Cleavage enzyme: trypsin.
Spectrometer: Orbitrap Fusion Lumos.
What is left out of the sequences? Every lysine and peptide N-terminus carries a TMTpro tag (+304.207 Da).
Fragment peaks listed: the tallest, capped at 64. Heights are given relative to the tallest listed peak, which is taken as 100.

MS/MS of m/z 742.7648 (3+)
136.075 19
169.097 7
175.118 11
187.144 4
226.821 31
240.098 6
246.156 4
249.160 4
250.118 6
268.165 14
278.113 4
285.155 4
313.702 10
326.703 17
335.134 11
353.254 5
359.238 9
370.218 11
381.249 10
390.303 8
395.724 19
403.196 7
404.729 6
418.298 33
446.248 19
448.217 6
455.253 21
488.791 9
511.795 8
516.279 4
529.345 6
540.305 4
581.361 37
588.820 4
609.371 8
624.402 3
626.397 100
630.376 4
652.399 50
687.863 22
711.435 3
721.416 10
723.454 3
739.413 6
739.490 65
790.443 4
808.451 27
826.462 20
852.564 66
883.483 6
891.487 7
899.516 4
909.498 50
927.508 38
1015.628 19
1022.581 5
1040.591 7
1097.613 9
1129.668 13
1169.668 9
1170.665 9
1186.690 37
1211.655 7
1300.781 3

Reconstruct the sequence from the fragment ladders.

Precursor (3+) at m/z 742.7648: neutral mass 2225.273 Da.

From the C-terminus, the y series, with water plus one proton (19.018) as its origin:
y1 175.118: +156.100 = R
y2 246.156: +71.038 = A
y3 359.238: +113.082 = L/I
y5 529.345: +170.107 = a mass that would fit A + V, or G + L/I
y6 626.397: +97.052 = P
y8 852.564: +226.167 = maybe L/I + L/I
y9 1015.628: +163.064 = Y
y10 1129.668: +114.040 = N
y11 1186.690: +57.022 = G
What remains between the final y ion and the whole peptide (MH+)? 1039.59 = residues not identified by this step

b series, read from the N-terminus, beginning at a proton (1.007):
b1 418.298: +417.291 = L/I with the terminal +304.21
b2 581.361: +163.063 = Y
b3 652.399: +71.038 = A
b5 826.462: +174.063 = a mass that would fit A + C, or S + S
b6 927.508: +101.046 = T
b7 1040.591: +113.083 = L/I
b8 1097.613: +57.022 = G
b9 1211.655: +114.042 = N

What the steps support is LYA[gap 174.063]TLGNY[gap 226.167]P[gap 170.107]LAR; they leave the rest open. Any L could be I.

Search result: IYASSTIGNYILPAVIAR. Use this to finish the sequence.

174.063 Da is SS, whose residues add up to 174.064.
226.167 Da is IL, whose residues add up to 226.168.
170.107 Da is AV, whose residues add up to 170.106.
Calculated mass 2225.274 Da; observed 2225.273 Da.

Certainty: almost certain, 99%
Peaks accounted for:
- imm Y, 136.075
- internal PA, 169.097
- y1, 175.118
- y2, 246.156
- internal NY-CO, 250.118
- internal PAV, 268.165
- internal NY, 278.113
- internal IGN, 285.155
- y6++, 313.702
- internal GNY, 335.134
- y3, 359.238
- internal LPAV, 381.249
- a1, 390.303
- b1, 418.298
- internal IGNY, 448.217
- y5, 529.345
- b2, 581.361
- y6-NH3, 609.371
- a3, 624.402
- y6, 626.397
- b3, 652.399
- b4-H2O, 721.416
- b5-H2O, 808.451
- b5, 826.462
- y8, 852.564
- a6, 899.516
- b6-H2O, 909.498
- b6, 927.508
- y9, 1015.628
- b7-H2O, 1022.581
- b7, 1040.591
- b8, 1097.613
- y10, 1129.668
- y11-NH3, 1169.668
- y11-NH3 isotope, 1170.665
- y11, 1186.690
- b9, 1211.655